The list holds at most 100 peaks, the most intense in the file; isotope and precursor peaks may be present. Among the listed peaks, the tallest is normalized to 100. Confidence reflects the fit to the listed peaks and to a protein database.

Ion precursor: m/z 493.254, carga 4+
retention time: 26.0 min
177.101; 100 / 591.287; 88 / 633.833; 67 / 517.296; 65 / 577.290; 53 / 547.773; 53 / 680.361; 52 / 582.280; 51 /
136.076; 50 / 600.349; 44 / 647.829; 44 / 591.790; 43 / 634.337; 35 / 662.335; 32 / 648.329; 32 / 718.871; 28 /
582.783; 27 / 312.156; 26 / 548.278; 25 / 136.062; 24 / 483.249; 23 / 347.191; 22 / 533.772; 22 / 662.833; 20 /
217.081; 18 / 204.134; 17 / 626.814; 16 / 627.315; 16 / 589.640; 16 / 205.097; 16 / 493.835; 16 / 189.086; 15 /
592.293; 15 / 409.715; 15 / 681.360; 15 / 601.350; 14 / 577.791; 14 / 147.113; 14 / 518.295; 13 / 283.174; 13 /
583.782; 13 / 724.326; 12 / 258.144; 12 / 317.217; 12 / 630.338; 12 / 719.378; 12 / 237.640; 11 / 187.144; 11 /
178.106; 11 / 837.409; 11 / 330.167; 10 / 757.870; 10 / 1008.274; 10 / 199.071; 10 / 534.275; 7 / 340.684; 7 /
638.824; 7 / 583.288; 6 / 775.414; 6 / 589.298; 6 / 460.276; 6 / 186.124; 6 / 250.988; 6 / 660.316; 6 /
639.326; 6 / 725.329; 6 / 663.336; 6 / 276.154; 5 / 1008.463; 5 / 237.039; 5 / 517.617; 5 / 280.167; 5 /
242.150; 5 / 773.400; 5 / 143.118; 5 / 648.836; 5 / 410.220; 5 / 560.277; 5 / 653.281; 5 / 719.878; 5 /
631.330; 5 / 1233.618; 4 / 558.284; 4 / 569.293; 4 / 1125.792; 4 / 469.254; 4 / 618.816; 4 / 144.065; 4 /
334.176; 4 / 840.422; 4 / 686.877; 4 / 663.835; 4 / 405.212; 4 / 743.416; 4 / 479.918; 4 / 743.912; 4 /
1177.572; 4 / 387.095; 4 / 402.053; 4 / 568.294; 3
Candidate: GFDTLLAHRPM[Oxidation]DPWLGK
Conf.: almost certain
Chemical formula: C90H136N24O24S | Explained intensity: 28% | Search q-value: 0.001 | Species: Caulobacter vibrioides
Matched peaks: y(1) at 147.113 | a(2) at 177.101 | a(2)+i at 178.106 | y(2)-18 at 186.124 | y(2) at 204.134 | b(2) at 205.097 | internal DTL-18 at 312.156 | y(3) at 317.217 | internal DTL at 330.167 | y(9)(2+) at 558.284 | y(15)(3+) at 589.298 | y(5) at 600.349 | y(5)+i at 601.350 | y(10)(2+) at 626.814 | y(10)(2+)+i at 627.315 | y(11)-64(2+) at 630.338 | y(11)(2+) at 662.335 | y(11)(2+)+i at 662.833 | y(11)(2+)+2i at 663.336 | y(11)(2+)+3i at 663.835 | y(12)-64(2+) at 686.877 | y(12)(2+) at 718.871 | y(12)(2+)+i at 719.378 | y(12)(2+)+2i at 719.878 | y(13)-64(2+) at 743.416 | y(13)-64(2+)+i at 743.912 | y(13)(2+) at 775.414 | b(8)-18 at 837.409

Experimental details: Organism: Caulobacter vibrioides NA1000. Proteolysis: trypsin. Instrument used: Q Exactive. Fragmentation used: HCD.